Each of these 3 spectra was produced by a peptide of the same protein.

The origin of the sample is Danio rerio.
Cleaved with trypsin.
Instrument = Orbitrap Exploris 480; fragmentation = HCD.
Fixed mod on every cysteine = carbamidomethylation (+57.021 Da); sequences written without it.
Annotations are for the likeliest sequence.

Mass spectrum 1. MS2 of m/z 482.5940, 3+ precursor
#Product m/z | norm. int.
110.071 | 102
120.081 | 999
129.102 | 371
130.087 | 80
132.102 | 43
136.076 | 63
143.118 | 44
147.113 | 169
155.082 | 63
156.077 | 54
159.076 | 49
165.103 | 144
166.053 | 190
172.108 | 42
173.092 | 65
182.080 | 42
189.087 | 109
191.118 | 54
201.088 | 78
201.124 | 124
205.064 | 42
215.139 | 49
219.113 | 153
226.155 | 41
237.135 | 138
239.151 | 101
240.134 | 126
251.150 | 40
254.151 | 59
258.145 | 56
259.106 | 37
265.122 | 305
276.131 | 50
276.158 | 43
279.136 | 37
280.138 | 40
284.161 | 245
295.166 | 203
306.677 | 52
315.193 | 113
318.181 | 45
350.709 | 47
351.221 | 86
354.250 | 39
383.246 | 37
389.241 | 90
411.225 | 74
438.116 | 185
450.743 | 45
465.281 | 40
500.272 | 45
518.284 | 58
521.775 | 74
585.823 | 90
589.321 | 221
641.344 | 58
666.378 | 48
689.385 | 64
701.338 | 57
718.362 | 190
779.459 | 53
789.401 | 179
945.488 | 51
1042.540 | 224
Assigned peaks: [(147.11, "y1+ +K"), (276.16, "y2+ +E"), (389.24, "y3+ +L"), (518.28, "y4+ +E"), (589.32, "y5+ +A"), (295.17, "y5++"), (718.36, "y6+ +E"), (789.40, "y7+ +A"), (945.49, "y9+ +GV"), (1042.54, "y10+ +P"), (521.78, "y10++"), (276.13, "b2+ +FQ"), (585.82, "b11++"), (129.10, "y1-H2O+"), (130.09, "y1-NH3+"), (258.15, "y2-H2O+"), (500.27, "y4-H2O+"), (701.34, "y6-NH3+"), (641.34, "y12-NH3++"), (259.11, "b2-NH3+"), (155.08, "int PG"), (173.09, "int AE-CO"), (201.09, "int AE"), (226.16, "int KP"), (254.15, "int PGV"), (120.08, "imm(F)")]
Proposed sequence: FQKPGVAEAELEK [99%]

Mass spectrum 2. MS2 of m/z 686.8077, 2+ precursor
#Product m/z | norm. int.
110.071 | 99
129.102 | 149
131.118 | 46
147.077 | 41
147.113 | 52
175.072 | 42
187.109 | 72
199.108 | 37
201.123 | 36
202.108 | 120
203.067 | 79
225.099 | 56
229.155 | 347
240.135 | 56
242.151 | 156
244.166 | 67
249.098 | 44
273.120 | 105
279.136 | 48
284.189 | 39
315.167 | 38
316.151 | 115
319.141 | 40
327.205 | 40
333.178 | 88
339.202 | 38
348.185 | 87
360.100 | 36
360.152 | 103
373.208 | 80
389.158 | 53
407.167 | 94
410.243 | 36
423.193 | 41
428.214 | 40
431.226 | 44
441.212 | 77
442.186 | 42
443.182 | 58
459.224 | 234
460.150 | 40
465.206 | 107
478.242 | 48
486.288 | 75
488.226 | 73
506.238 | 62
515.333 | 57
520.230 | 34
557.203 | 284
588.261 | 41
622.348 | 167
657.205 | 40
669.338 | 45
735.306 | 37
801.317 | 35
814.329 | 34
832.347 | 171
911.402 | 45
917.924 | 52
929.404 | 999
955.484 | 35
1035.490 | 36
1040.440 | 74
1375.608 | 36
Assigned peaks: [(147.11, "y1+ +K"), (373.21, "y3+ +PE"), (735.31, "y6+ +SCD"), (832.35, "y7+ +P"), (929.40, "y8+ +P"), (465.21, "y8++"), (203.07, "b2+ +SD"), (316.15, "b3+ +L"), (129.10, "y1-H2O+"), (814.33, "y7-H2O+"), (911.40, "y8-H2O+"), (1040.44, "y9-NH3+"), (520.23, "y9-H2O++"), (175.07, "a2+"), (339.20, "int LQP"), (460.15, "int PSCD"), (557.20, "int PPSCD")]
Proposed sequence: SDLQPPSCDPEK [99%]

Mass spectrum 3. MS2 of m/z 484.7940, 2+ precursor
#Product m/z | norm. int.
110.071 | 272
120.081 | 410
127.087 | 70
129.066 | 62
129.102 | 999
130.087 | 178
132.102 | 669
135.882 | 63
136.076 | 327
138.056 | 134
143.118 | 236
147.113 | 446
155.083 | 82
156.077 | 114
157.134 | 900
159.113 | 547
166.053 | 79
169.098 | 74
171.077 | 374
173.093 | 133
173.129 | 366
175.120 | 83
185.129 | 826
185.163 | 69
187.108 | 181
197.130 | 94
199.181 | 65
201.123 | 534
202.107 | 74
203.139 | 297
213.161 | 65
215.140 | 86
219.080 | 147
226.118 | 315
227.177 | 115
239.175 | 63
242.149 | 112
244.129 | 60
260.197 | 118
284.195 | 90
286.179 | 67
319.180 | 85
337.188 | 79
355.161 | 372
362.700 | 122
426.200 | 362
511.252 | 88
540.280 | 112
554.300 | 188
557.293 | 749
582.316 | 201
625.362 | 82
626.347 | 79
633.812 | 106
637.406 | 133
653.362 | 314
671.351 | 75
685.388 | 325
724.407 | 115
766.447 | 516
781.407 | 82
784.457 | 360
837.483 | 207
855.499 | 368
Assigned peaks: [(132.10, "y1+ +L"), (203.14, "y2+ +A"), (557.29, "y5+ +PQE"), (685.39, "y6+ +K"), (784.46, "y7+ +V"), (855.50, "y8+ +A"), (185.13, "b2+ +LA"), (284.20, "b3+ +V"), (637.41, "b6+ +KPQ"), (766.45, "b7+ +E"), (837.48, "b8+ +A"), (157.13, "a2+"), (355.16, "int PQE"), (426.20, "int PQEA")]
Proposed sequence: LAVKPQEAL [99%]

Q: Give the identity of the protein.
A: Bifunctional epoxide hydrolase 2 (ephx2, Q5PRC6).

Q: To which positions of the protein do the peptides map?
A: LAVKPQEAL (171-179), SDLQPPSCDPEK (221-232), FQKPGVAEAELEK (383-395).

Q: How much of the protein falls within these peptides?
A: Coverage = 34/557 residues = 6%.